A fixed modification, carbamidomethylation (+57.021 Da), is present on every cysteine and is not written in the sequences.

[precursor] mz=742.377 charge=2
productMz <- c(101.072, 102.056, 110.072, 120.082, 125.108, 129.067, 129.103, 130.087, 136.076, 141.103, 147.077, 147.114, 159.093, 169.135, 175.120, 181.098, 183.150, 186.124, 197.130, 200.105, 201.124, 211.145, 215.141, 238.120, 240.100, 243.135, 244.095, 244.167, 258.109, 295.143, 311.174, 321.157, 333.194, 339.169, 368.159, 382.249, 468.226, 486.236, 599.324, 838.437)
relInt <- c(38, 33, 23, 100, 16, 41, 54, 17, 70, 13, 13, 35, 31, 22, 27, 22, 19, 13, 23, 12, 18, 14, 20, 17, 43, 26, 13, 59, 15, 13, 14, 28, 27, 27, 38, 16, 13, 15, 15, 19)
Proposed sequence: EQQFLFNMLWK (prob. 90%)
Modifications: none; Chemical formula: C71H102N16O17S; Calculated monoisotopic mass: 1482.7330 Da; Intensity explained: 42%; Backbone bonds with an ion: 4 of 10; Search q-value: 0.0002; Protein match: Pex8p (PEX8, A0A1D8PJT4); Residues: 782-792; Order not fixed by the main ion series: E1-Q2, Q3-L5, F6-L9
Annotated peaks: 147.11 = y1 | 333.19 = y2 | 838.44 = y6 | 258.11 = b2 | 129.10 = y1-H2O | 130.09 = y1-NH3 | 240.10 = b2-H2O | 368.16 = b3-H2O | 102.06 = a1 | 101.07 = Q immonium | 120.08 = F immonium | 159.09 = W immonium

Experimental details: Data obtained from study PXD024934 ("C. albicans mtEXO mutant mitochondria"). The sample material stems from Candida albicans. Recorded for this sample: material: isolated mitochondria; extract: FASP trypsin digest. The proteins had been digested by trypsin. Spectra were acquired by HCD fragmentation; the instrument was LTQ Orbitrap Elite.